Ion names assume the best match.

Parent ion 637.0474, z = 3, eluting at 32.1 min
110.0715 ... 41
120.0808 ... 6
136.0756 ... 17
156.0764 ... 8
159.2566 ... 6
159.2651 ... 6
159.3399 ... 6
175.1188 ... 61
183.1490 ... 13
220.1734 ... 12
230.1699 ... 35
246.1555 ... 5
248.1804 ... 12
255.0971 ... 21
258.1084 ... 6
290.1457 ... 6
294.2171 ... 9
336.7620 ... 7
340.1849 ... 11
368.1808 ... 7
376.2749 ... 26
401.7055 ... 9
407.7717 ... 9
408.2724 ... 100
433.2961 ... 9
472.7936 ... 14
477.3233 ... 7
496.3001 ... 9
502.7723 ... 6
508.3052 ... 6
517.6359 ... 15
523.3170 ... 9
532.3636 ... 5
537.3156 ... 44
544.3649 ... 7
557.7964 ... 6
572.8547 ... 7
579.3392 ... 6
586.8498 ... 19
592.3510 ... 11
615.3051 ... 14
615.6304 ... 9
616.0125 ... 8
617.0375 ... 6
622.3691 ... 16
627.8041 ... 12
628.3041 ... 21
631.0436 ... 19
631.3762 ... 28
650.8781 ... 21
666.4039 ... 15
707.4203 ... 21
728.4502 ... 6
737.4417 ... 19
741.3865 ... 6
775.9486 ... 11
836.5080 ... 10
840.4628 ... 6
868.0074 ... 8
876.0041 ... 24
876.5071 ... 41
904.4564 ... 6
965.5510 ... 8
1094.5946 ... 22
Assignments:
ion	m/z
imm H	110.0715
y1	175.1188
whole tag	230.1699
y2	246.1555
b1 2+	294.2171
b3 2+	408.2724
b4 2+	472.7936
y4	496.3001
b5 2+	537.3156
b6 2+	586.8498
y5-NH3	592.3510
b7 2+	622.3691
p-H2O 3+	631.0436
p-NH3 3+	631.3762
b8 2+	650.8781
y6	666.4039
b9 2+	707.4203
y7	737.4417
b10 2+	775.9486
y8	836.5080
b12 2+	868.0074
y9	965.5510
y10	1094.5946
Leading candidate: (tmt)-K(tmt)LDEEVAGLHLAR
Conf.: high
PTMs: a TMT 6/10/11-plex tag on the N-terminus and a TMT 6/10/11-plex tag on K1
Calculated monoisotopic mass: 1908.1198 Da
Mass error: +0.3 ppm
Matched intensity: 56%
Bond coverage: 11 of 12
Protein match: Adenosylhomocysteinase (ahcY, A0A6P1ZNC1)
Organism: Oceanidesulfovibrio marinus
Precursor neutral mass: 1908.120 Da
Residues the ladder does not order: L2-D3

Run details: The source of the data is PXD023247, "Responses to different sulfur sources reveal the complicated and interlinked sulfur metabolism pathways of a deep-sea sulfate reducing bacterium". The sample under study is from Oceanidesulfovibrio marinus. Experimental condition: run type: fraction series; strain: CS1; material: cells. Proteins were digested with trypsin. For these measurements the instrument was Q Exactive Plus and fragmentation was done by HCD.